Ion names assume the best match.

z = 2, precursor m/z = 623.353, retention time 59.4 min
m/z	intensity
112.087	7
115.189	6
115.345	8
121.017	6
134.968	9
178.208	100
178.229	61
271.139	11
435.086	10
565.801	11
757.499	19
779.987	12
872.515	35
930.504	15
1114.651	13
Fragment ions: 757.499 y_7; 872.515 y_8; 1114.651 y_9; 112.087 imm. R-NH3
Likeliest peptide: MK(+114.04)DSLVLLGR
How sure: fairly confident, 90%
Other candidates: none close
Mods: a diglycine remnant of ubiquitin on K2; Molecular formula: C53H96N16O16S; Bonds covered: 3 of 9; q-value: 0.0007; Taxon: Homo sapiens; Observed mass: 1244.691 Da; Stretches of unproven order: S4-R10

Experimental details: The sample material stems from Homo sapiens. Cleaved with trypsin. Spectra were recorded on Orbitrap Fusion Lumos using HCD fragmentation.